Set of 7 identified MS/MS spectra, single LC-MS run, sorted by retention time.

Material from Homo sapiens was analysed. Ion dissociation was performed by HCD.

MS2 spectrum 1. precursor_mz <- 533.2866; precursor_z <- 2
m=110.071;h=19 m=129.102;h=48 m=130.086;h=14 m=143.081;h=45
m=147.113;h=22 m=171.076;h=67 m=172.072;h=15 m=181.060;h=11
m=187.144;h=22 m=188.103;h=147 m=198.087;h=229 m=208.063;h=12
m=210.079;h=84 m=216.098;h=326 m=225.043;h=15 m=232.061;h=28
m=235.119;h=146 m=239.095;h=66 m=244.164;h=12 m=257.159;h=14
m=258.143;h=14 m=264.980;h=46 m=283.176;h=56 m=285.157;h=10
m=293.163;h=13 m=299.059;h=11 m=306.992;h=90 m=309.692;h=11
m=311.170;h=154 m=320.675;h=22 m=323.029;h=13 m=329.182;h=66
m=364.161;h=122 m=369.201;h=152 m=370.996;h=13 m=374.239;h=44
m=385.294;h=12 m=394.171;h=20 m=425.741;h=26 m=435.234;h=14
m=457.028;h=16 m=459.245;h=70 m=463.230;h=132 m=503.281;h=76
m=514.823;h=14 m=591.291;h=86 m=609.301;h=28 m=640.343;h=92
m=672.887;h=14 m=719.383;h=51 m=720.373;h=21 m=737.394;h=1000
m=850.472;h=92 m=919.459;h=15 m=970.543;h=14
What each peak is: 147.113 y1 +K | 374.239 y3 +VQ | 503.281 y4 +E | 640.343 y5 +H | 320.675 y5²⁺ | 737.394 y6 +P | 369.201 y6²⁺ | 850.472 y7 +I | 425.741 y7²⁺ | 216.098 b2 +NT | 329.182 b3 +I | 919.459 b8 | 129.102 y1-H2O | 130.086 y1-NH3 | 257.159 y2-H2O | 258.143 y2-NH3 | 719.383 y6-H2O | 720.373 y6-NH3 | 198.087 b2-H2O | 311.170 b3-H2O | 188.103 a2 | 235.119 internal PH | 364.161 internal PHE | 463.230 internal PHEV | 591.291 internal PHEVQ | 110.071 immonium H
Call: NTIPHEVQK (0.99)

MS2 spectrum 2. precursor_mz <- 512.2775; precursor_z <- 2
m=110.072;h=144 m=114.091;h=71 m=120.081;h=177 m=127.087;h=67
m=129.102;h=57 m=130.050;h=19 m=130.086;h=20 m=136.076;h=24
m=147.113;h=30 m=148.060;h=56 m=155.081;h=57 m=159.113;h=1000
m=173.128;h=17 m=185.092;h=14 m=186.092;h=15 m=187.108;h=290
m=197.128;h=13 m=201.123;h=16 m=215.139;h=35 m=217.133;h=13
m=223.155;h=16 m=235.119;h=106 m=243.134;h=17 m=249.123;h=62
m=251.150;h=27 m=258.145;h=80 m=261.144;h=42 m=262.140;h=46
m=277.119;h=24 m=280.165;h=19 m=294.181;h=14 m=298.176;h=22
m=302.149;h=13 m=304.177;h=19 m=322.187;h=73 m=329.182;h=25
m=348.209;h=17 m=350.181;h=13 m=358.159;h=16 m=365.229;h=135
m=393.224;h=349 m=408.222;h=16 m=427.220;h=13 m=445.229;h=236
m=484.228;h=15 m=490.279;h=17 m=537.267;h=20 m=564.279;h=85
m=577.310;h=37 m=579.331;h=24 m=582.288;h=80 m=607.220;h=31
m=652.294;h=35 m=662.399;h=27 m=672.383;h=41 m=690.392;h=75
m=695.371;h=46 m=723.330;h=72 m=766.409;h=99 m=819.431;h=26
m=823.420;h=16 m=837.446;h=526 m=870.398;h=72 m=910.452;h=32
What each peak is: 148.060 y1 +E | 261.144 y2 +L | 445.229 y4 +PS | 582.288 y5 +H | 695.371 y6 +I | 766.409 y7 +A | 837.446 y8 +A | 187.108 b2 +SV | 258.145 b3 +A | 329.182 b4 +A | 130.050 y1-H2O | 243.134 y2-H2O | 427.220 y4-H2O | 564.279 y5-H2O | 819.431 y8-H2O | 159.113 a2 | 173.128 internal SL-CO | 185.092 internal PS | 201.123 internal SL | 223.155 internal IH-CO | 235.119 internal HP | 251.150 internal IH | 280.165 internal PSL-H2O | 298.176 internal PSL | 322.187 internal AIH | 393.224 internal AAIH | 110.072 immonium H
Call: SVAAIHPSLE (0.99)

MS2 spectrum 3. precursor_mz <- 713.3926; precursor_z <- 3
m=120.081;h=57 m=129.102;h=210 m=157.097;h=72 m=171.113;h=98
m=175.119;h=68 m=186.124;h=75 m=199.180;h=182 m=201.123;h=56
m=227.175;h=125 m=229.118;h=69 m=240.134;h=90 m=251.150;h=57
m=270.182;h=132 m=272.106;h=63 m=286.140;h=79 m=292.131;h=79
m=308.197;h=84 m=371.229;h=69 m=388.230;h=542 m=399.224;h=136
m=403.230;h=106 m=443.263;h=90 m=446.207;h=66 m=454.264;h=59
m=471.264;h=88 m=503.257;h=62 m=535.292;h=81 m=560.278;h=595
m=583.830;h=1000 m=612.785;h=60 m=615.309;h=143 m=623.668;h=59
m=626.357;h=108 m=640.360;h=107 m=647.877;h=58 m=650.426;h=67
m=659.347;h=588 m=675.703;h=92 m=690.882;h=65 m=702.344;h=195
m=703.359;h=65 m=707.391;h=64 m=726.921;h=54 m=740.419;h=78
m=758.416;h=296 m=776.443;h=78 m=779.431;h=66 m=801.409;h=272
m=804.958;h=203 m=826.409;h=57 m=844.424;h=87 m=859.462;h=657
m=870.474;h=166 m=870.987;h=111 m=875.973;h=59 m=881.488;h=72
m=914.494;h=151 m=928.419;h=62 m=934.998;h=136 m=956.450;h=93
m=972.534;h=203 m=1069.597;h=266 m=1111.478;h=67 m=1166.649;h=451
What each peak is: 175.119 y1 +R | 388.230 y4 +VGG | 503.257 y5 +D | 560.278 y6 +G | 659.347 y7 +V | 758.416 y8 +V | 859.462 y9 +T | 1069.597 y11 +PI | 1166.649 y12 +P | 583.830 y12²⁺ | 647.877 y13²⁺ +K | 776.443 y15²⁺ +KE | 129.102 internal VG-CO | 157.097 internal VG | 201.123 internal TV | 308.197 internal PPI
Call: (carb)-PLMMAKEKPPITVVGDVGGR (0.90)

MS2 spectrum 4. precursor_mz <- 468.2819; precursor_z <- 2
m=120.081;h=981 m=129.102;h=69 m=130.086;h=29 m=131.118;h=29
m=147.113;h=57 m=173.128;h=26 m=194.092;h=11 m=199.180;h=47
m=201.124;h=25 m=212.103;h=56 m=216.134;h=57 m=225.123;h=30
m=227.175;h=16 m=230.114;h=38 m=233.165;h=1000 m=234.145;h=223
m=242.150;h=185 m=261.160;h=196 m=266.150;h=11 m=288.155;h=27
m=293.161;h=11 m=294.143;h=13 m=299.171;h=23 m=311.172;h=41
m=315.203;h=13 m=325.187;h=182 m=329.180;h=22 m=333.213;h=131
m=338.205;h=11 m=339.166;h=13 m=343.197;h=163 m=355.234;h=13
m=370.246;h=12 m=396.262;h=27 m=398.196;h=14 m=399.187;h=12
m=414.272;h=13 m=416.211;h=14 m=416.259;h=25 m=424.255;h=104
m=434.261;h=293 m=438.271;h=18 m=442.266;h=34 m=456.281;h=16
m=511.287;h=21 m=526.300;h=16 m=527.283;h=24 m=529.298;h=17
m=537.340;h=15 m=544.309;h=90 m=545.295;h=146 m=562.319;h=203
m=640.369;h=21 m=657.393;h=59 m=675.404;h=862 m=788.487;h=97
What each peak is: 147.113 y1 +K | 234.145 y2 +S | 333.213 y3 +V | 434.261 y4 +T | 562.319 y5 +Q | 675.404 y6 +I | 338.205 y6²⁺ | 788.487 y7 +I | 261.160 b2 +FI | 129.102 y1-H2O | 130.086 y1-NH3 | 216.134 y2-H2O | 315.203 y3-H2O | 544.309 y5-H2O | 545.295 y5-NH3 | 657.393 y6-H2O | 233.165 a2 | 173.128 internal TV-CO | 199.180 internal II-CO | 201.124 internal TV | 212.103 internal QT-H2O | 227.175 internal II | 230.114 internal QT | 242.150 internal IQ | 288.155 internal TVS | 311.172 internal QTV-H2O | 325.187 internal IQT-H2O | 329.180 internal QTV | 343.197 internal IQT | 355.234 internal IIQ | 416.211 internal QTVS | 442.266 internal IQTV | 456.281 internal IIQT | 120.081 immonium F
Call: FIIQTVSK (0.99)

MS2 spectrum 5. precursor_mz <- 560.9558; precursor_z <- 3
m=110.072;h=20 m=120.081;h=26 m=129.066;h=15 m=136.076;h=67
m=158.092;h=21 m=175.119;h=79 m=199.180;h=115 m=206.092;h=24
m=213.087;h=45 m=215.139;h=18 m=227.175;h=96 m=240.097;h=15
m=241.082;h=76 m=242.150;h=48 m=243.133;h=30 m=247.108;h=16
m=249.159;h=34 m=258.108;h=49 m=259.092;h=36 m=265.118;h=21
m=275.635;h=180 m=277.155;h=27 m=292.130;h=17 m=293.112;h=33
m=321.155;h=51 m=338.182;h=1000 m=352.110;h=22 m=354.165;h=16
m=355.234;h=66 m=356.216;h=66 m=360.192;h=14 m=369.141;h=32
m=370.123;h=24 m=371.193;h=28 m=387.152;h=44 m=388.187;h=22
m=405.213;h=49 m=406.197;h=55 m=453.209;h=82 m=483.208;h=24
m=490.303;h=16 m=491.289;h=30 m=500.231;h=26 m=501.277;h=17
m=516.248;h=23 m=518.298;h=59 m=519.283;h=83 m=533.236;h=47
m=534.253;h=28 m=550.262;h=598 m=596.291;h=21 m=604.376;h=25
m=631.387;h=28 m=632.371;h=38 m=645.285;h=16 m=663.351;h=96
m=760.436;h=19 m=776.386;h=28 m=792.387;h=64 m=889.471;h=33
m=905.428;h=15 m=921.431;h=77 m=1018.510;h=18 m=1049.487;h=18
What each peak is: 175.119 y1 +R | 338.182 y2 +Y | 453.209 y3 +D | 550.262 y4 +P | 275.635 y4²⁺ | 663.351 y5 +I | 792.387 y6 +E | 921.431 y7 +E | 1049.487 y8 +Q | 227.175 b2 +LL | 356.216 b3 +Q(deam) | 519.283 b4 +Y | 632.371 b5 +I | 889.471 b7 +QE | 1018.510 b8 +E | 158.092 y1-NH3 | 321.155 y2-NH3 | 533.236 y4-NH3 | 388.187 y6-NH3²⁺ | 516.248 y8-H2O²⁺ | 199.180 a2 | 491.289 a4 | 213.087 internal PD | 215.139 internal LQ(deam)-CO | 240.097 internal QE-H2O | 241.082 internal EE-H2O | 242.150 internal IQ | 243.133 internal LQ(deam) | 249.159 internal YI-CO | 258.108 internal QE | 259.092 internal EE | 265.118 internal Q(deam)Y-CO | 277.155 internal YI | 293.112 internal Q(deam)Y | 369.141 internal QEE-H2O | 371.193 internal IQE | 387.152 internal QEE | 405.213 internal YIQ | 406.197 internal LQ(deam)Y | 534.253 internal Q(deam)YIQ | 136.076 immonium Y
Call: LLQ(deam)YIQEEIPDYR (0.85) or LLQYIQ(deam)EEIPDYR (0.15)
Positional isomers that this scan does not fully resolve.

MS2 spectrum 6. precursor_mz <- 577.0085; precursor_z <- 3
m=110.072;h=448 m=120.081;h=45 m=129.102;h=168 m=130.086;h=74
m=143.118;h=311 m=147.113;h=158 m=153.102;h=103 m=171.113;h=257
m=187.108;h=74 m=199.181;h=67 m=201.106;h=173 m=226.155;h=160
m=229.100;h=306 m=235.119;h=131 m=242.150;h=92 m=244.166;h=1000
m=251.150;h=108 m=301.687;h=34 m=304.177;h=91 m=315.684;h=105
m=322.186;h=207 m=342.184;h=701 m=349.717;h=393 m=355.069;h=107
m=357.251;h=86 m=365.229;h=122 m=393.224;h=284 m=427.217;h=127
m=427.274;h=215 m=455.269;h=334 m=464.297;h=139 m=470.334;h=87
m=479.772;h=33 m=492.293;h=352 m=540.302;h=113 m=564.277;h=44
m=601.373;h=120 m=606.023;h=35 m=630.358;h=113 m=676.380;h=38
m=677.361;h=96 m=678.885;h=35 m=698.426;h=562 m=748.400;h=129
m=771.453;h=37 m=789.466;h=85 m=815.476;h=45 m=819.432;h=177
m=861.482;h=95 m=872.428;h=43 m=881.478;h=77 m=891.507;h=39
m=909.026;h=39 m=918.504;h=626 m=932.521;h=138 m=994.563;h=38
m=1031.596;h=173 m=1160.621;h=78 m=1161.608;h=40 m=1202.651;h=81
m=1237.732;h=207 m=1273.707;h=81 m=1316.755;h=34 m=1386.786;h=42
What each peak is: 147.113 y1 +K | 244.166 y2 +P | 357.251 y3 +I | 470.334 y4 +L | 601.373 y5 +M | 698.426 y6 +P | 349.717 y6²⁺ | 1237.732 y11 | 815.476 y15²⁺ | 171.113 b2 +VA | 242.150 b3 +A | 492.293 b5 +IH | 676.380 b7 +PS | 789.466 b8 +L | 918.504 b9 +E | 1031.596 b10 +I | 129.102 y1-H2O | 130.086 y1-NH3 | 226.155 y2-H2O | 678.885 y12-H2O²⁺ | 153.102 b2-H2O | 771.453 b8-H2O | 143.118 a2 | 464.297 a5 | 201.106 internal PM-CO | 229.100 internal PM | 235.119 internal HP | 251.150 internal IH | 322.186 internal AIH | 342.184 internal IPM | 393.224 internal AAIH | 427.217 internal PSLE | 455.269 internal IPML | 540.302 internal PSLEI | 110.072 immonium H
Call: VAAIHPSLEIPMLIPK (0.99)

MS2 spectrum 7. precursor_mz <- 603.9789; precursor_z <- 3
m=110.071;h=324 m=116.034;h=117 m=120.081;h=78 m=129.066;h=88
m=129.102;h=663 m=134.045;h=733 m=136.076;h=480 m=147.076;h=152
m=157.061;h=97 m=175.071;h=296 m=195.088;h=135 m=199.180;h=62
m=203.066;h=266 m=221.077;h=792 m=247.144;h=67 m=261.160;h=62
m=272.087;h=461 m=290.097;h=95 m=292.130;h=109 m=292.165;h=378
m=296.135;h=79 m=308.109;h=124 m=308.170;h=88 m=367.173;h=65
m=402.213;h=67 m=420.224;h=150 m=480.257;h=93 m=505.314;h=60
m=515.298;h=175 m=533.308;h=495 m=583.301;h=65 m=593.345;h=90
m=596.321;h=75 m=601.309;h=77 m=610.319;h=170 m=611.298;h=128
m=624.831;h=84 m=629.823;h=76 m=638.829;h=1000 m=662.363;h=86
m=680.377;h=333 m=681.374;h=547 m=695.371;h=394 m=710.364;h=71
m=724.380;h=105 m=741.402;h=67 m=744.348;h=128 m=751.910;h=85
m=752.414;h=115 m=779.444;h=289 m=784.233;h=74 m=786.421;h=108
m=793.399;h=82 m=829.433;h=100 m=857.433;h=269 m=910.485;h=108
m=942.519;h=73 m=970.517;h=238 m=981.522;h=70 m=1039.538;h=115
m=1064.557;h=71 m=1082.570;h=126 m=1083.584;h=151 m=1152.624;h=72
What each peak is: 134.045 y1 +D | 221.077 y2 +S | 308.109 y3 +S | 129.066 b2 +GA | 292.130 b3 +Y | 420.224 b4 +K | 533.308 b5 +I | 680.377 b6 +F | 779.444 b7 +V | 910.485 b8 +M | 981.522 b9 +A | 1082.570 b10 +T | 610.319 b11²⁺ +H | 638.829 b12²⁺ +G | 695.371 b13²⁺ +L | 751.910 b14²⁺ +L | 116.034 y1-H2O | 203.066 y2-H2O | 290.097 y3-H2O | 402.213 b4-H2O | 515.298 b5-H2O | 662.363 b6-H2O | 1064.557 b10-H2O | 601.309 b11-H2O²⁺ | 629.823 b12-H2O²⁺ | 786.421 b15-H2O²⁺ | 505.314 a5 | 147.076 internal SS-CO | 157.061 internal SS-H2O | 175.071 internal SS | 195.088 internal HG | 247.144 internal FV | 261.160 internal IF | 292.165 internal YK | 296.135 internal THG | 308.170 internal HGL | 367.173 internal ATHG | 110.071 immonium H | 120.081 immonium F | 136.076 immonium Y | 752.414 b14²⁺ M+1
Call: GAYKIFVMATHGLLSSD (0.99)